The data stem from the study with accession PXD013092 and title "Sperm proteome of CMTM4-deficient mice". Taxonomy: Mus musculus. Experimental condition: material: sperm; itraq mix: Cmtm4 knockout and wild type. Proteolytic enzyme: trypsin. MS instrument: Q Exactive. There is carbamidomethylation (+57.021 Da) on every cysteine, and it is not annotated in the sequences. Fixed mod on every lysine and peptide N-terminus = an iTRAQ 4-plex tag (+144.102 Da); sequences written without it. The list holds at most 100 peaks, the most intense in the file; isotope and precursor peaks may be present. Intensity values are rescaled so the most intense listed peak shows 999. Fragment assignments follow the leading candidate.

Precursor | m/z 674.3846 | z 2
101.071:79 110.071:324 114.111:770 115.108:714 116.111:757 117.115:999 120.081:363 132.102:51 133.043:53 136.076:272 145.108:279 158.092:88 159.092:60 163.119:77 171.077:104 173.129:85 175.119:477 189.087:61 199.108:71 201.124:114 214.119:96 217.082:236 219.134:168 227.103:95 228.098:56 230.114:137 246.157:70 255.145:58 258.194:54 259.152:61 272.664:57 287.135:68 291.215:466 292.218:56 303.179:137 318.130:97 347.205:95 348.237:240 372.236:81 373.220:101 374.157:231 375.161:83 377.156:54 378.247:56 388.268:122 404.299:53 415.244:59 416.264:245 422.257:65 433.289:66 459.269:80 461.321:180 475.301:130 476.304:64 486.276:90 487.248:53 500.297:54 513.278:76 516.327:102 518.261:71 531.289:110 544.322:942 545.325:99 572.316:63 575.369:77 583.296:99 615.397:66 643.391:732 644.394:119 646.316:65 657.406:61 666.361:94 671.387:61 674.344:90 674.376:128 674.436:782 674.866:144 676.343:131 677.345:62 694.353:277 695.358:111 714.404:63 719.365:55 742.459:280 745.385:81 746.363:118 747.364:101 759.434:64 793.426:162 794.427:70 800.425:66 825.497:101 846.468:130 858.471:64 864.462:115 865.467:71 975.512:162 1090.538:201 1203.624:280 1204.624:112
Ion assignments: 117.115 -> tag reporter, 544.322 -> b4+, 114.111 -> tag reporter, 116.111 -> tag reporter, 643.391 -> b5+, 115.108 -> tag reporter, 742.459 -> b6+, 145.108 -> cleaved tag, 416.264 -> b3+, 219.134 -> y2+, 303.179 -> b2+, 388.268 -> a3+, 644.394 -> b5+ isotope, 201.124 -> y2-H2O+, 516.327 -> a4+, 825.497 -> b7-H2O+, 545.325 -> b4+ isotope, 101.071 -> imm Q, 287.135 -> int TQG, 615.397 -> a5+, 487.248 -> y5-H2O+, 132.102 -> y1+
Top candidate: GTIQVVTQGTSL (prob. 0.99)
Formula: C55[13C]3H102N15[15N]O20; Error: +1.4 ppm; Bonds covered: 7 of 11; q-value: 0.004; Source protein: D-3-phosphoglycerate dehydrogenase (Phgdh, Q61753); Stretches of unproven order: G1-T2, T7-T10